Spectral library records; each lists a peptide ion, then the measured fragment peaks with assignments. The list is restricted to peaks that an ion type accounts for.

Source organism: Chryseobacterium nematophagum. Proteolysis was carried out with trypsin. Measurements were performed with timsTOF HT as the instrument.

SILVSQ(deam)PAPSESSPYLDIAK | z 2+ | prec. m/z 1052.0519
314.208 10.6 b3
385.280 4.1 a4
395.271 1.5 b4-H2O
401.168 1.6 int PSES
413.276 19.7 b4
429.228 1.6 y4-NH3
446.256 2.2 y4
482.296 12.4 b5-H2O
500.308 8.7 b5
559.349 3.2 y5
601.358 4.0 a6
611.343 43.5 b6-H2O
629.353 36.5 b6
726.409 1.6 b7
737.873 14.0 y14^2
738.379 14.0 y14^2 iso1
779.430 3.6 b8-H2O
797.437 17.6 b8
802.394 3.8 y15^2
802.900 6.7 y15^2 iso1
819.462 9.9 y7
894.487 2.3 b9
895.450 4.5 y17^2
895.951 6.4 y17^2 iso1
906.504 1.6 y8
952.001 2.4 y18^2
993.535 5.0 y9
1043.039 3.1 prec-H2O^2
1043.545 5.0 prec-NH3^2
1122.564 2.8 y10
1306.655 27.4 y12
1377.685 3.9 y13
1474.741 52.1 y14
1690.817 10.2 y16
1885.946 2.4 b18
1902.970 12.1 y18
2103.083 100.0 prec
Certainty: secure, 99%